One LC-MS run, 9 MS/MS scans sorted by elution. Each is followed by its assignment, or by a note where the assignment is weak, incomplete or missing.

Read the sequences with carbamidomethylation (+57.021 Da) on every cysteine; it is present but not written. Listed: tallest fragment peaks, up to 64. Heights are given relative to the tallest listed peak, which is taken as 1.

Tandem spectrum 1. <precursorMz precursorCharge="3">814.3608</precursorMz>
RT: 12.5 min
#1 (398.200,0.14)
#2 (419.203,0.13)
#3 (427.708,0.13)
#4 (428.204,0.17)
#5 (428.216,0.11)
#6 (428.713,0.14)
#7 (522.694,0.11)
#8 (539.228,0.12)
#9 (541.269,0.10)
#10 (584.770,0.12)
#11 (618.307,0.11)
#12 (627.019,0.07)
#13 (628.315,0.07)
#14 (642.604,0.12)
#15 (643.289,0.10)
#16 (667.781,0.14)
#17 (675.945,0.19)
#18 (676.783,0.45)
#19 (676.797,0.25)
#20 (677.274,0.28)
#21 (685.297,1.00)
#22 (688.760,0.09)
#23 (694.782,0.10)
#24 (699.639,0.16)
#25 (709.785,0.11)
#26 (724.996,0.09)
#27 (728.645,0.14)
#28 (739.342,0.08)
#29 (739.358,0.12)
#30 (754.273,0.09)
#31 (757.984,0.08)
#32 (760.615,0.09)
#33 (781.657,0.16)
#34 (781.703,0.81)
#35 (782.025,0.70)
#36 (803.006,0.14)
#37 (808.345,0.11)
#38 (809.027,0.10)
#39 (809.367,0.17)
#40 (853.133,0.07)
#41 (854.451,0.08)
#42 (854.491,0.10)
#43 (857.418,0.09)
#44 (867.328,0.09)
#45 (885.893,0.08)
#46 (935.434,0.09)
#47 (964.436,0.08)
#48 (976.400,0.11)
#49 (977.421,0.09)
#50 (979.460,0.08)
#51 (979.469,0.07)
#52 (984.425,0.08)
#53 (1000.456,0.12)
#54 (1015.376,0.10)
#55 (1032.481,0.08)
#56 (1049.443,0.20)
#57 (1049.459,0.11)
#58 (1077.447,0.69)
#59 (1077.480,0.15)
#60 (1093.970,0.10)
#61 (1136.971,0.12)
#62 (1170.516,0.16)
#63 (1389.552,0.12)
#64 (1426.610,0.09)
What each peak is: y6 (628.315) | y8++ +PE (427.708) | y11++ +DAQ (584.770) | y21+++ (728.645) | b9 (754.273) | b14++ (694.782) | y7-H2O (739.342) | y18-NH3++ (976.400) | y19-H3PO4++ (964.436) | b5-H2O (398.200) | b22-H3PO4++ (1049.459) | precursor-H3PO4+++ (781.703) | precursor-H2O+++ (808.345)
Hits:
- GLSSAGGGS(+79.97)PHREDAQPEHSASAR (80%)

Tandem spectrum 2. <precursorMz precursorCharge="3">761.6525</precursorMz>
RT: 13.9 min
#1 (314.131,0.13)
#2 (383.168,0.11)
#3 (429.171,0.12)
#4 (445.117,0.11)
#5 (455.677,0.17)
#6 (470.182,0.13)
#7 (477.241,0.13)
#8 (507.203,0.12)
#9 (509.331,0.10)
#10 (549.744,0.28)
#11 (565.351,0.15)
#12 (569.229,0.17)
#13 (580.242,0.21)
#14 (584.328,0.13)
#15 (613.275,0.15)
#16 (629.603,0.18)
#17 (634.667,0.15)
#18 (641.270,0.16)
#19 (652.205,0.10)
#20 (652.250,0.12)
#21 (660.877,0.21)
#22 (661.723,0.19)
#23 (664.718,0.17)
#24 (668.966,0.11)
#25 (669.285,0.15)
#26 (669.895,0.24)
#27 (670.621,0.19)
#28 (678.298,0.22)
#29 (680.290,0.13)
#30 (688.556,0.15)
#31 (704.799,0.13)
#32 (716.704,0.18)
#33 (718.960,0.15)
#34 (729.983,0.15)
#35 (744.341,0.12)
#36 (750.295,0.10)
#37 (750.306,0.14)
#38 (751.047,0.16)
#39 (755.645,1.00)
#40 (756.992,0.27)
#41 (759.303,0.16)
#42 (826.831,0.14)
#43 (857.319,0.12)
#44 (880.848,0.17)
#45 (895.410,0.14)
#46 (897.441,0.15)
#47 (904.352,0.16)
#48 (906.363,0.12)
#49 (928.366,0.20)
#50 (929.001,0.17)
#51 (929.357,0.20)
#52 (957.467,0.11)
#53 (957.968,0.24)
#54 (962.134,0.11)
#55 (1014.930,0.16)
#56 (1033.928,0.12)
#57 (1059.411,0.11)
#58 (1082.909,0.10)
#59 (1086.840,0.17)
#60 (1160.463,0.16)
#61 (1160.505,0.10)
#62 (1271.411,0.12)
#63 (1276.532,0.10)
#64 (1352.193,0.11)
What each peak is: y4 (477.241) | y6 +Y(+79.97)H (857.319) | y6++ (429.171) | y11++ (678.298) | y17+++ (670.621) | y18++ +G (1033.928) | b9 (928.366) | b12++ +PVT (613.275) | y11-H2O++ (669.285) | b8-H2O (750.306) | b9-H2O++ (455.677) | b14-H2O++ (704.799) | precursor-H2O+++ (755.645) | internal SNY(+79.97) (445.117)
Hits:
- ESGHGNSVCPVTSNY(+79.97)HSSQR (85%)
Modifications: phosphorylation on Y15
Chemical formula: C88H136N31O37PS
Source protein: Sentrin-specific protease 2 (SENP2, Q9HC62)

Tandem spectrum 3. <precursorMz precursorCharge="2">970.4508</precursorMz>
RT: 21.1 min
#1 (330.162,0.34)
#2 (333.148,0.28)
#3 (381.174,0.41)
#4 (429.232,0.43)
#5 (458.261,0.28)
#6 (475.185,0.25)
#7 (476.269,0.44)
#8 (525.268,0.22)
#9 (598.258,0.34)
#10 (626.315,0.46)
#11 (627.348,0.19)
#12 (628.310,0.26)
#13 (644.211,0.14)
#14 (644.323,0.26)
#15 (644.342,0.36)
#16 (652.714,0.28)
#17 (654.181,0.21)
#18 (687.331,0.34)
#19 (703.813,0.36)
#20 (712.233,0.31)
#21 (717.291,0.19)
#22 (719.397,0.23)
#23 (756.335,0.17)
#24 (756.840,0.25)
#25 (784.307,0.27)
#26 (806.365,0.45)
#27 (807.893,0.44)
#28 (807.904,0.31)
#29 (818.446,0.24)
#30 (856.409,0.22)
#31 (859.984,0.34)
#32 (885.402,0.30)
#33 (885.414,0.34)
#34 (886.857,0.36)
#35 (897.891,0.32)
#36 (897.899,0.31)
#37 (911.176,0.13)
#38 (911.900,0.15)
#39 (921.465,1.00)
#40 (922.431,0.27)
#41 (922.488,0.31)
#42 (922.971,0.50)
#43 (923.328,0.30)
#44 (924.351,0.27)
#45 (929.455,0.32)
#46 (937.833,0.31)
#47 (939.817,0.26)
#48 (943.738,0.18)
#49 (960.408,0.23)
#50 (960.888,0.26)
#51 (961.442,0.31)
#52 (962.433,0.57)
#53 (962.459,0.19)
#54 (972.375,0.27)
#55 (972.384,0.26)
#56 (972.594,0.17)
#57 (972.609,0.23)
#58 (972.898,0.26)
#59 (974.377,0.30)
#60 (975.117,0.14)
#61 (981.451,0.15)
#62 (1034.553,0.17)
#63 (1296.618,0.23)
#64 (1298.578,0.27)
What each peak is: y4 (476.269) | y6 +KD (719.397) | y13++ (756.335) | y15++ +TV (856.409) | b3 +VET (330.162) | b4 +V (429.232) | b6 +SQ (644.323) | y4-H2O (458.261) | y12-H2O++ (703.813) | y16-H2O++ (911.900) | b6-H2O (626.315) | precursor-H3PO4++ (921.465) | precursor-H2O++ (961.442) | y13++ M+1 (756.840)
Hits:
- VETVSQPSES(+79.97)PKDTIDK (65%)
- VETVSQPSESPKDT(+79.97)IDK (10%)
- VETVSQPS(+79.97)ESPKDTIDK (5%)
- VETVS(+79.97)QPSESPKDTIDK (5%)
The site of the modification is ambiguous.
Source protein: Protein SCAF11 (SCAF11, Q99590)

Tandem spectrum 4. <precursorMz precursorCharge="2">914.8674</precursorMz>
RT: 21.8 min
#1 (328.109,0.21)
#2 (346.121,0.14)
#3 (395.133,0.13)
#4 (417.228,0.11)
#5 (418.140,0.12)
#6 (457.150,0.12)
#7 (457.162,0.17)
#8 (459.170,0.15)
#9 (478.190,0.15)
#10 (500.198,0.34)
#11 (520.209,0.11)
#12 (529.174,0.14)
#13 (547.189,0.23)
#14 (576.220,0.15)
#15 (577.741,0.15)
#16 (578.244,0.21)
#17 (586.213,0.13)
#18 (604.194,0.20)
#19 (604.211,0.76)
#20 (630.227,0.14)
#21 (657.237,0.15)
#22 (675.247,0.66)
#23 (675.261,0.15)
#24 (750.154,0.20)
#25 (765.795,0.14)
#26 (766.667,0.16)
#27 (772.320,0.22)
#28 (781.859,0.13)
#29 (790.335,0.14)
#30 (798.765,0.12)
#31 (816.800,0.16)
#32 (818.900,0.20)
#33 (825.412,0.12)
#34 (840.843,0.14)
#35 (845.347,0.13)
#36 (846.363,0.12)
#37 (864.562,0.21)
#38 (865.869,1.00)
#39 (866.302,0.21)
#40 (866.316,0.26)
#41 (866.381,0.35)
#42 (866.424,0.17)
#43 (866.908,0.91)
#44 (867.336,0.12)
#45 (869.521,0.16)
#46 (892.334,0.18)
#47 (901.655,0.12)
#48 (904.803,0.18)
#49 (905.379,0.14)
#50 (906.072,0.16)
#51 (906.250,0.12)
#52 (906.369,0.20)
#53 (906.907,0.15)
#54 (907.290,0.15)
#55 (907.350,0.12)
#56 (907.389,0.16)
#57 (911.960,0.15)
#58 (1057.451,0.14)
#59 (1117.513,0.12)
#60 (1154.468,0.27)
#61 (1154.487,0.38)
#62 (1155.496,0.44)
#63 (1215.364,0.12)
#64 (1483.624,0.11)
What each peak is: y3 +EY(+79.97)R (547.189) | y7 (845.347) | y9 +PD (1057.451) | y10 +P (1154.487) | y10++ (577.741) | y13 +EEA (1483.624) | b3 +SEE (346.121) | b5 +EE (604.211) | b6 +A (675.247) | y3-H2O (529.174) | y9-H2O++ (520.209) | b3-H2O (328.109) | b4-H2O (457.162) | b6-H2O (657.237) | precursor-H3PO4++ (865.869) | precursor-NH3++ (906.369) | internal EEEA (459.170) | y10++ M+1 (578.244) | y10 M+1 (1155.496)
Hits:
- SEEEEAPPDGAVAEY(+79.97)R (90%)
Modifications: phosphorylation on Y15
Chemical formula: C73H110N19O34P
Source protein: Spliceosome-associated protein CWC27 homolog (CWC27, Q6UX04)

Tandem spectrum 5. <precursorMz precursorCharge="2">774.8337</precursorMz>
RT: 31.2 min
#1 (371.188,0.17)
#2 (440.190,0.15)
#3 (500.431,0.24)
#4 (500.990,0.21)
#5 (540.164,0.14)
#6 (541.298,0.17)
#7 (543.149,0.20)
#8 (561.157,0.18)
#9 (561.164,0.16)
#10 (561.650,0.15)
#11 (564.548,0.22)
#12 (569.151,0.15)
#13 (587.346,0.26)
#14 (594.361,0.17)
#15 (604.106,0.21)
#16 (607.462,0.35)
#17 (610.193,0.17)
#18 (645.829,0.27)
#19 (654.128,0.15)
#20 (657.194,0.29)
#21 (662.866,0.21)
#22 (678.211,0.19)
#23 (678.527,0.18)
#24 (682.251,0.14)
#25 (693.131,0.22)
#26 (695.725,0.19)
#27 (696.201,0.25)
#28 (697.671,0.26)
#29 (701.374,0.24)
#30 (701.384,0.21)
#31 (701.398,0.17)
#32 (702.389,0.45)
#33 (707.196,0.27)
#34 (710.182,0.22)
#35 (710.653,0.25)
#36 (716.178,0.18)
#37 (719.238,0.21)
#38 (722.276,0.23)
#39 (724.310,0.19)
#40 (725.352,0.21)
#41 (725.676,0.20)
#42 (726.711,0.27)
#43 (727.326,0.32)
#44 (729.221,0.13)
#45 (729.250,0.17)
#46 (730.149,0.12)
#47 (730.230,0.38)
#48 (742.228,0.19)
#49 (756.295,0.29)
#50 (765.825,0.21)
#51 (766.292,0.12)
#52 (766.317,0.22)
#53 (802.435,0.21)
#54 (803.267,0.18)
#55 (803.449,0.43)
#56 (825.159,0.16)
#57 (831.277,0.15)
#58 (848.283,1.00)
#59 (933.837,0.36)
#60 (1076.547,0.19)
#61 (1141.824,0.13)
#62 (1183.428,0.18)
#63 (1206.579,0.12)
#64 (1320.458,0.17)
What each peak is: y6 (701.384) | y7 +T (802.435) | y11++ (724.310) | b4 (561.157) | b6 +WT (848.283) | b4-H2O (543.149) | b5-H2O (729.221) | precursor-H2O++ (765.825) | precursor-NH3++ (766.317)
Hits:
- TYES(+79.97)WTPEQISK (40%)
- TY(+79.97)ESWTPEQISK (40%)
- T(+79.97)YESWTPEQISK (5%)
The site of the modification is ambiguous.
Source protein: Cytoplasmic dynein 2 heavy chain 1 (DYNC2H1, Q8NCM8)

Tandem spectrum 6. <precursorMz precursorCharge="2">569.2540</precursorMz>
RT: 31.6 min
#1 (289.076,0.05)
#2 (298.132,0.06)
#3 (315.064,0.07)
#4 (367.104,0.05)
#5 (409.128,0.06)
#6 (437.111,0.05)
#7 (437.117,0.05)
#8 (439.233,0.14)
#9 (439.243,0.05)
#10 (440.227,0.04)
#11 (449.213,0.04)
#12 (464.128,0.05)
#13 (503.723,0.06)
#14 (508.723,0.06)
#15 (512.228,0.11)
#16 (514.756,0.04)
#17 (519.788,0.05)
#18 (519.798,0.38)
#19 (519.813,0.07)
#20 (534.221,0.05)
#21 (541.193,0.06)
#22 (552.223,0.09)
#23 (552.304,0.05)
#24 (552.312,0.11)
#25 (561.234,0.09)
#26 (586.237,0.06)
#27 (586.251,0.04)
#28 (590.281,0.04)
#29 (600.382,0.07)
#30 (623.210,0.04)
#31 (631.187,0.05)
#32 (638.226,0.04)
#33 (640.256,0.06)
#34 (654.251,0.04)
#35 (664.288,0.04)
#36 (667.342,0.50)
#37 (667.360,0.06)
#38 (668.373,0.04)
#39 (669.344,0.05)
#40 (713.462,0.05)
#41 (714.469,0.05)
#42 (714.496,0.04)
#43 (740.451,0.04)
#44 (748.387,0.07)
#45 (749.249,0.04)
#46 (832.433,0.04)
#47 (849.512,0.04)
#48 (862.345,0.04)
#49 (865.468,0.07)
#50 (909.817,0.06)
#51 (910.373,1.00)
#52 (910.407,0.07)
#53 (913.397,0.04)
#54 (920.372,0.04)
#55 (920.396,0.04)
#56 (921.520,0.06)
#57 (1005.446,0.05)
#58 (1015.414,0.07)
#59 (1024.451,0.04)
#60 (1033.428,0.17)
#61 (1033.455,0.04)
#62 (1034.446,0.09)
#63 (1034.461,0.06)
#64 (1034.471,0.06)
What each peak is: y3 +YTR (439.233) | y4 +L (552.312) | y5 +D (667.342) | y6 +Y(+79.97) (910.373) | y7++ +L (512.228) | b6 (862.345) | y7-H2O (1005.446) | y7-NH3++ (503.723)
Hits:
- NLY(+79.97)DLYTR (99%)
Modifications: phosphorylation on Y3
Chemical formula: C48H73N12O18P
Source protein: Exocyst complex component 5 (EXOC5, O00471)

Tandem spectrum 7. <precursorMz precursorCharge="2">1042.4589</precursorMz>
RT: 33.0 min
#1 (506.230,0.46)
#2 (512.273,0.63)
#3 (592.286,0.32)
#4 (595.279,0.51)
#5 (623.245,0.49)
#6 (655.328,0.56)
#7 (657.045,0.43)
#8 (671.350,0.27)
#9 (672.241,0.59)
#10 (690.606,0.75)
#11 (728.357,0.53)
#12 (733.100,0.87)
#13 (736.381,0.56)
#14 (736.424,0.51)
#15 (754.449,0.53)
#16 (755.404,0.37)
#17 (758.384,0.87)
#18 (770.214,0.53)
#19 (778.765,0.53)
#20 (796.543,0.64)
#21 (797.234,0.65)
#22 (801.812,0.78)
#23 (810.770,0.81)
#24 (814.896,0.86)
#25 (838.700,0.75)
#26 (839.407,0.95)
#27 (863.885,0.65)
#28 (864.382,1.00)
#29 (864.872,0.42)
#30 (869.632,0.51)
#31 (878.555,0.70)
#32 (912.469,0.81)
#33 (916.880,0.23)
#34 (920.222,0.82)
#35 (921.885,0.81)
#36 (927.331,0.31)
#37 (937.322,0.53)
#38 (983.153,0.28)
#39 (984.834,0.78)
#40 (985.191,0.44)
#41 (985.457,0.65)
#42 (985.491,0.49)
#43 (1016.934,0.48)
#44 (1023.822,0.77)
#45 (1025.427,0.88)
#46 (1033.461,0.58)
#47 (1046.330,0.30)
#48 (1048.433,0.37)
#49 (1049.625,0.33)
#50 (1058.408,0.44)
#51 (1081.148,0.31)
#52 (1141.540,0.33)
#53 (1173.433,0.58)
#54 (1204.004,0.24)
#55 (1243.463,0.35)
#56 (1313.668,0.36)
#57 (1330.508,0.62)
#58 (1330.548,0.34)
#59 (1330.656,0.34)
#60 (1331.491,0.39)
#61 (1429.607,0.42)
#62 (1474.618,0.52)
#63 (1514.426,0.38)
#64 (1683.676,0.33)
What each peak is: y5 (592.286) | y9 (1058.408) | y11 +AN (1243.463) | y12 +S (1330.508) | y16++ (863.885) | b6 (655.328) | b9 +VSA (912.469) | b11 +ND (1141.540) | y16-H3PO4++ (814.896) | b7-H2O (736.381) | b14-H2O (1474.618) | precursor-H2O++ (1033.461) | y16++ M+1 (864.382)
Hits:
- ELDPSLVSANDS(+79.97)PSGMQTR (70%)
- ELDPSLVSANDSPS(+79.97)GMQTR (20%)
The site of the modification is ambiguous.
Source protein: Telomere-associated protein RIF1 (RIF1, Q5UIP0)

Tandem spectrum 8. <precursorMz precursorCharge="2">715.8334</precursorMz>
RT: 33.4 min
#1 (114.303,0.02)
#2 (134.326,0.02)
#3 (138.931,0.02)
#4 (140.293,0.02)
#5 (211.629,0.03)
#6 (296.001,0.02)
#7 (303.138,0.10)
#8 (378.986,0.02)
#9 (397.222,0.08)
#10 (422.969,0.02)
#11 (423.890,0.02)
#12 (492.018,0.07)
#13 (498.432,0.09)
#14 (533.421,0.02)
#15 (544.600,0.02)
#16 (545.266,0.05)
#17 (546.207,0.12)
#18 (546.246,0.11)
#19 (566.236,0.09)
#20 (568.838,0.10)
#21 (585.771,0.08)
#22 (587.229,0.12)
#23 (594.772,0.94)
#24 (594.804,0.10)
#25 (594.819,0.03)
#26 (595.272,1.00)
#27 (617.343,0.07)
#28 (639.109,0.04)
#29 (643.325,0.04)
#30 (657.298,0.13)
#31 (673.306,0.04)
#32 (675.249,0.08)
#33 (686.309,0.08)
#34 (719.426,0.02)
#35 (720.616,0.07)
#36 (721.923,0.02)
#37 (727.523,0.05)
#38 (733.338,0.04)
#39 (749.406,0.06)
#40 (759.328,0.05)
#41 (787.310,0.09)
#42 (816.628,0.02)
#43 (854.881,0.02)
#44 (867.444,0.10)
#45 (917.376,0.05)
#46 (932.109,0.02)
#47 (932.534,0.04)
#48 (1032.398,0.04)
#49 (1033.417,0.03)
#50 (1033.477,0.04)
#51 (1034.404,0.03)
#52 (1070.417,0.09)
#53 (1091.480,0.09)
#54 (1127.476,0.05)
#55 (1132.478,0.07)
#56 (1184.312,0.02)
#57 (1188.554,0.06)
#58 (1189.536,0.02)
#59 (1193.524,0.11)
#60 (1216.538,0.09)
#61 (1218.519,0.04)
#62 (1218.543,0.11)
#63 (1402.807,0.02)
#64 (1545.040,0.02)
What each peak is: y3 +Y(+79.97)RQ (546.207) | y4 +E (675.249) | y6 +EL (917.376) | y7 +D (1032.398) | y8++ +V (566.236) | y9 +S (1218.519) | b6 (643.325) | y10-H2O++ (657.298) | b8-H2O (867.444)
Hits:
- VISVDELEY(+79.97)RQ (90%)
Modifications: phosphorylation on Y9
Chemical formula: C59H96N15O24P
Source protein: Eukaryotic translation initiation factor 4E transporter (EIF4ENIF1, Q9NRA8)

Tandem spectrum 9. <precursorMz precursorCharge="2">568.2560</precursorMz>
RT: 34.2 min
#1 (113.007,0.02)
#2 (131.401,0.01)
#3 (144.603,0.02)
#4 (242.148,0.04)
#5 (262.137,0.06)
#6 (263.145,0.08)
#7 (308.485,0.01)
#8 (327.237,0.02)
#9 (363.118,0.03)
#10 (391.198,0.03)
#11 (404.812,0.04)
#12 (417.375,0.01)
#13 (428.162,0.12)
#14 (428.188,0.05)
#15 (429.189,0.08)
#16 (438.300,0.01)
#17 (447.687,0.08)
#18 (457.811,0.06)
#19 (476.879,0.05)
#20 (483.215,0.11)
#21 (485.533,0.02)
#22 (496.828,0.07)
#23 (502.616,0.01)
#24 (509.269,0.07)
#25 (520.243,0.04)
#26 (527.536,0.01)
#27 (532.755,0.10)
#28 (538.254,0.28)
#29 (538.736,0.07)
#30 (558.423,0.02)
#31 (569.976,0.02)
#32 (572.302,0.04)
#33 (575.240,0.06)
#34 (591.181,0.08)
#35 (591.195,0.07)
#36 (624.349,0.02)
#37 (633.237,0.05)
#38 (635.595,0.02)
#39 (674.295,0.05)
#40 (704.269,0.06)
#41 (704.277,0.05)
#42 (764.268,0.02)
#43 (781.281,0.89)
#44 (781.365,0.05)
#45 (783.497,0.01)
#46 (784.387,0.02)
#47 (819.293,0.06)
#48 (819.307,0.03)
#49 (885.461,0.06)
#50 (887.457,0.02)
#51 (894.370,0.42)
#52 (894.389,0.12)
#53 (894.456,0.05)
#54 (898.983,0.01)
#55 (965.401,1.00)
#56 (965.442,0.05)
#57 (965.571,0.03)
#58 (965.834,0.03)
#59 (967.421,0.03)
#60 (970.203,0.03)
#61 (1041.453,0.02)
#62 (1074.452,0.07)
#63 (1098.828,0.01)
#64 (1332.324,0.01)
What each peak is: y2 +DK (262.137) | y4 +FE (538.254) | y5 +Y(+79.97) (781.281) | y6 +L (894.370) | y6++ (447.687) | y7 +A (965.401) | b3 +AVA (242.148) | y4-H2O (520.243) | y5-NH3 (764.268) | internal ALY(+79.97) (428.162)
Hits:
- AVALY(+79.97)FEDK (99%)
Modifications: phosphorylation on Y5
Chemical formula: C50H75N10O18P
Source protein: E3 ubiquitin-protein ligase TRIM33 (TRIM33, Q9UPN9)

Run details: Sample organism: Homo sapiens. Sample details: strain: HEK293T; material: cell lysate; extract: TiO2 phosphopeptide enrichment. The protease here was trypsin.